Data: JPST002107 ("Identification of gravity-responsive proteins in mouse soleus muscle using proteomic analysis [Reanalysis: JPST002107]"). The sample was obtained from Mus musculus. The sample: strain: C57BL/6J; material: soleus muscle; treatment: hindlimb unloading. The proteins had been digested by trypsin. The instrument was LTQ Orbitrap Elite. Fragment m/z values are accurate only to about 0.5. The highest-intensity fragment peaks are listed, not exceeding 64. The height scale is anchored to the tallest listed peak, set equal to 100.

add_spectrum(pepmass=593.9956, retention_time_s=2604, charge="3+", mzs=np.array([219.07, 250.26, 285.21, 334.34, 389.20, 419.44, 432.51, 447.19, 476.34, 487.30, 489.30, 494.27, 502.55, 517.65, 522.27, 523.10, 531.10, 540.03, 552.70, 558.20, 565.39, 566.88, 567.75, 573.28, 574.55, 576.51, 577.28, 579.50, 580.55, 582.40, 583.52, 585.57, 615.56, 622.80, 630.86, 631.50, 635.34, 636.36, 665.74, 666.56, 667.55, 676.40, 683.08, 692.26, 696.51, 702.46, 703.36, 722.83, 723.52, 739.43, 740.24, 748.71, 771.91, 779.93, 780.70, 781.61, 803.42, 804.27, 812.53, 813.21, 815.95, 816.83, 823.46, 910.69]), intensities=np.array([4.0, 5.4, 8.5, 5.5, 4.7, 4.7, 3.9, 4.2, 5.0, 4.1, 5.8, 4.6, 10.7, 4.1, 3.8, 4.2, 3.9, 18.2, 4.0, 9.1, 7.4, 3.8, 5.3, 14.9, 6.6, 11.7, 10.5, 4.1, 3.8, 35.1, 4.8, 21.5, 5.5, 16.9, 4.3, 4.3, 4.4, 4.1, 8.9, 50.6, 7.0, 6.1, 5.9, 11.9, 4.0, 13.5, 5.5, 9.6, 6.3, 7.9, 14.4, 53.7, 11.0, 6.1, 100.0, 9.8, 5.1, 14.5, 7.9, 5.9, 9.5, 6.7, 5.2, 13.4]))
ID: [+57.0215]-VQLLHSQNTSLINQK, probability 85%
Modifications: carbamidomethylation on the N-terminus | Elemental formula: C76H130N24O25 | Precursor mass error: +0.6 ppm | Intensity explained: 23% | Backbone bonds with an ion: 10 of 14 | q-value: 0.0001
Assignments: 285.21 -> b(2); 389.20 -> y(3); 489.30 -> b(8)^2; 502.55 -> y(4); 540.03 -> b(9)^2; 566.88 -> y(10)^2; 615.56 -> y(5); 635.34 -> y(11)^2; 692.26 -> y(12)^2; 696.51 -> b(12)^2; 702.46 -> y(6); 703.36 -> y(6) M+1; 748.71 -> y(13)^2; 812.53 -> y(14)^2